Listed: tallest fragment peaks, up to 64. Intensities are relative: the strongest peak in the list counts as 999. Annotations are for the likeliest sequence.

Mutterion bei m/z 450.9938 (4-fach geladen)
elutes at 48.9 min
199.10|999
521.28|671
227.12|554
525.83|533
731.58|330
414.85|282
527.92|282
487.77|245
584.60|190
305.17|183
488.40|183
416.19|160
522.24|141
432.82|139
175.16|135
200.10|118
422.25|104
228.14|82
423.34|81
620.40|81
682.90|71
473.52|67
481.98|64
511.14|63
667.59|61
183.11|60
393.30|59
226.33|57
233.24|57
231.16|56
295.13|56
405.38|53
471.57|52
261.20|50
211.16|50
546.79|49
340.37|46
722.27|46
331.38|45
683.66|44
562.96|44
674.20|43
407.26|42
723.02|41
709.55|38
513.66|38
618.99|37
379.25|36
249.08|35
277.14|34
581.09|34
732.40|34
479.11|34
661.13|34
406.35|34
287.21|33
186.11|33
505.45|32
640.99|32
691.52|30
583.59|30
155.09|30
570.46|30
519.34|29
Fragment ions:
a2+ 199.10
y5+ 521.28
b2+ 227.12
y15+++ 525.83
y14++ 731.58
y8++ 414.85
b9++ 487.77
y3+ 305.17
y4-H2O+ 416.19
y5+ isotope 522.24
y6+ 620.40
b3+ 340.37
Potential peptides:
- LLLPGELAKHAVSEGTK + a calcium ion in place of two protons (+37.947 Da) (site open) (90%)
Observed mass: 1799.946 Da

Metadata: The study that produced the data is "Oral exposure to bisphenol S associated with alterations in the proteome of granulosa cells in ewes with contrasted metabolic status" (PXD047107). This sample is of Ovis aries origin. Sample conditions: strain: Ile-de-France; material: granulosa cells from preovulatory follicles; fraction: gel band 4. For digestion, trypsin was used. The instrument was LTQ Orbitrap Velos. Fragment masses are of low resolution, good to about 0.5 m/z.